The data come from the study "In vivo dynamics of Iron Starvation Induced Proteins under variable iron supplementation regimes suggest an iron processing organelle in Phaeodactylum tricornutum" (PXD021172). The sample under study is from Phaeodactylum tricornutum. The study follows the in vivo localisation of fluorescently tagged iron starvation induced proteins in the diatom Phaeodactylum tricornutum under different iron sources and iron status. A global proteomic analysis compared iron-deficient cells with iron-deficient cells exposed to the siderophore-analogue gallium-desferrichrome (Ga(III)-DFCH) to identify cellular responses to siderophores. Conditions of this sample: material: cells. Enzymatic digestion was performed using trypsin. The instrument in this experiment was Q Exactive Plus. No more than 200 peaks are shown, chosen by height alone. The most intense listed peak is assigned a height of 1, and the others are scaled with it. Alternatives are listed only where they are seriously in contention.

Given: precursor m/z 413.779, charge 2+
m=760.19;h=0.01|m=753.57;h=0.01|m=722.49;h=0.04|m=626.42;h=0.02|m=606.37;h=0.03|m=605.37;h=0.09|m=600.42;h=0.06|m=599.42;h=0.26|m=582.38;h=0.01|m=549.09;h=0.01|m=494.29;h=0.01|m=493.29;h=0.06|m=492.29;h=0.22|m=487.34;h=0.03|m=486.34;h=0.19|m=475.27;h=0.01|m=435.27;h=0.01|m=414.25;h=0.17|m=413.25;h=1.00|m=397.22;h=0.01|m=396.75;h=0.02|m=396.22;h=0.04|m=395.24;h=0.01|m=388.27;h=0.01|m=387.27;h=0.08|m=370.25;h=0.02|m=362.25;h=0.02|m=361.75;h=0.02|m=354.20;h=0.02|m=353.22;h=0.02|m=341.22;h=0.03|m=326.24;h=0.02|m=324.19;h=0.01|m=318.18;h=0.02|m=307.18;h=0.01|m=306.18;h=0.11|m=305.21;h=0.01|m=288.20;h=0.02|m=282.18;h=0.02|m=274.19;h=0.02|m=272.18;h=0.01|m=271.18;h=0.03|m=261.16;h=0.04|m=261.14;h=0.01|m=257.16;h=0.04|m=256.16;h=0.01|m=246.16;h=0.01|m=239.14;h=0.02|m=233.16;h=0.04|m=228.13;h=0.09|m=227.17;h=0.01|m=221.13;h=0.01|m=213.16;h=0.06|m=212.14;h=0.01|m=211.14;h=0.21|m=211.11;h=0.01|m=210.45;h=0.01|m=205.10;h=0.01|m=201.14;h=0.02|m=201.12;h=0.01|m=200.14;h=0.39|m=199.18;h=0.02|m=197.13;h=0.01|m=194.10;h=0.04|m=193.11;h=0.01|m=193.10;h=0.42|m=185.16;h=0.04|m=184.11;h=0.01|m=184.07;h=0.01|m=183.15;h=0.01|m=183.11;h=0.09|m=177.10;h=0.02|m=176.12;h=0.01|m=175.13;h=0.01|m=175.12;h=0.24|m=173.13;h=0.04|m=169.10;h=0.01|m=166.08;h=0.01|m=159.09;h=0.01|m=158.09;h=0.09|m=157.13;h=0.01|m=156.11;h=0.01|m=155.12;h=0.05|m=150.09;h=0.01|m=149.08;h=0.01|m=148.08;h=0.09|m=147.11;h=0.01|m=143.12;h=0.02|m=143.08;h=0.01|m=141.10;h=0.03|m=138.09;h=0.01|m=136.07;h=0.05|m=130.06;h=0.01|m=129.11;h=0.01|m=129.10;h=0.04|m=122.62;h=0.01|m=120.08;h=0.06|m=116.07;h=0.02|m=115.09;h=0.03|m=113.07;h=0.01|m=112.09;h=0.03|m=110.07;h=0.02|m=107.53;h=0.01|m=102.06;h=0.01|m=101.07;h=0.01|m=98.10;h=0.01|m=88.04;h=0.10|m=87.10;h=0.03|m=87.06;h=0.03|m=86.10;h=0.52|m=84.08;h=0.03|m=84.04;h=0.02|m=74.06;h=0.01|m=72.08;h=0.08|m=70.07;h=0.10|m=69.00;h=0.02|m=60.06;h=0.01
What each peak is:
175.12 y1 +R
274.19 y2 +V
387.27 y3 +L
486.34 y4 +V
599.42 y5 +L
228.13 b2 +NL
341.22 b3 +L
158.09 y1-NH3
257.16 y2-NH3
370.25 y3-NH3
211.11 b2-NH3
324.19 b3-NH3
87.06 a1
200.14 a2
185.16 internal LV-CO
199.18 internal LL-CO
213.16 internal LV
227.17 internal LL
326.24 internal LLV
72.08 imm. V
86.10 imm. L/I
112.09 imm. R-NH3
87.10 imm. L/I isotope
176.12 y1 isotope
201.14 a2 isotope
388.27 y3 isotope
487.34 y4 isotope
600.42 y5 isotope
Candidate peptides:
#1 NLLVLVR - 99%
Chemical formula: C38H71N11O9
Monoisotopic mass: 825.5436 Da
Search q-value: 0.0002
Species: Phaeodactylum tricornutum
Stretches of unproven order: N1-L2